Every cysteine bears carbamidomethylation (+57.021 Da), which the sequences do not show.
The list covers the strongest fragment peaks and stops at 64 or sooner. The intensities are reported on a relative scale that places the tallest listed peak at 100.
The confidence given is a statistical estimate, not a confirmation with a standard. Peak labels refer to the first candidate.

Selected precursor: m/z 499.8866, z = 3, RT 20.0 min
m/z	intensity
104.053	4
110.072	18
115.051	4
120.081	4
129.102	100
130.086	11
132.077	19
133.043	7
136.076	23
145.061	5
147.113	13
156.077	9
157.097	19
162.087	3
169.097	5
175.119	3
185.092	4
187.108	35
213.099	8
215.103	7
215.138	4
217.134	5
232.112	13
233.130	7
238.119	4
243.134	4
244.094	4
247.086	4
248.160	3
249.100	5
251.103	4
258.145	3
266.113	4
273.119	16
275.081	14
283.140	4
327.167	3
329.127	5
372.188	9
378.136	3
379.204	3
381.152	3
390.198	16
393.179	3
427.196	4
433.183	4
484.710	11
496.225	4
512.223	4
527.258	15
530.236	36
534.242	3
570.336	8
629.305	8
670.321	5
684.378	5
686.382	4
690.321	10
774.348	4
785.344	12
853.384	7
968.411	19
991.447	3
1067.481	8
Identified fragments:
147.113,y1
390.198,y4
527.258,y5
690.321,y6
853.384,y7
427.196,y7^2
968.411,y8
484.710,y8^2
1067.481,y9
534.242,y9^2
157.097,b2
530.236,b5
130.086,y1-NH3
258.145,y2-H2O
372.188,y4-H2O
129.102,a2
115.051,int(GG)
187.108,int(VD-CO)
215.103,int(VD)
244.094,int(GGE)
247.086,int(NC-CO)
275.081,int(NC)
381.152,int(HGGE)
110.072,immonium H
133.043,immonium C(cam)
136.076,immonium Y
Top candidate: GVNCVDYYHGGEK
Conf.: firm
Close rivals: -
Chemical formula: C64H92N18O22S | Error: +1.7 ppm | Matched intensity: 65% | Bond coverage: 8 of 12 | Observed mass: 1496.638 Da | Residues whose order the peaks leave open: G1-V2, N3-C4, G10-E12

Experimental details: Proteins were cut into peptides with trypsin. Fragmentation by HCD.